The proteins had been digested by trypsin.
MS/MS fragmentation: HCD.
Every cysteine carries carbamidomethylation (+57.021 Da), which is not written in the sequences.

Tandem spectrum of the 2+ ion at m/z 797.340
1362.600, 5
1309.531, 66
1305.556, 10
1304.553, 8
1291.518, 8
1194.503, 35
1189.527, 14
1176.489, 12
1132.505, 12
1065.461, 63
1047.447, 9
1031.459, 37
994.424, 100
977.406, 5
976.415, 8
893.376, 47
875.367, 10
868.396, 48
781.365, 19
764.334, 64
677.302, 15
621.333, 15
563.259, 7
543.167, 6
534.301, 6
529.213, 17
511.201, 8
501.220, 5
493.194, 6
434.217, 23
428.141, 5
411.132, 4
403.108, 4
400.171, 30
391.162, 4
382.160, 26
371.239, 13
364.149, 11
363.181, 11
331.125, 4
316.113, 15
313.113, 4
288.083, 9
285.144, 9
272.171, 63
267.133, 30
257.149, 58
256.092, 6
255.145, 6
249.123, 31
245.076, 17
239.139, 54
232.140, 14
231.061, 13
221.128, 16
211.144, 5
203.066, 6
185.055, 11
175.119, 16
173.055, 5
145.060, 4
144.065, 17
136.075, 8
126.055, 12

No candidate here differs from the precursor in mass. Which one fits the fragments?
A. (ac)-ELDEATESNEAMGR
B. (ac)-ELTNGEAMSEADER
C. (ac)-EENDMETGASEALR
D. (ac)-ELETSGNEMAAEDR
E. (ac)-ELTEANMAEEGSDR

A. Looking at matched b and y ions, we get 15 for A, 3 for B, 1 for C, 4 for D and 5 for E.

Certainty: 0.99
Labelled peaks:
175.119  y1
232.140  y2
363.181  y3
434.217  y4
563.259  y5
677.302  y6
764.334  y7
893.376  y8
994.424  y9
1065.461  y10
1194.503  y11
1309.531  y12
285.144  b2
400.171  b3
529.213  b4
875.367  y8-H2O
976.415  y9-H2O
977.406  y9-NH3
1047.447  y10-H2O
1176.489  y11-H2O
1291.518  y12-H2O
267.133  b2-H2O
382.160  b3-H2O
511.201  b4-H2O
144.065  a1
257.149  a2
501.220  a4
245.076  int. DE
313.113  int. ESN-H2O
316.113  int. DEA
331.125  int. ESN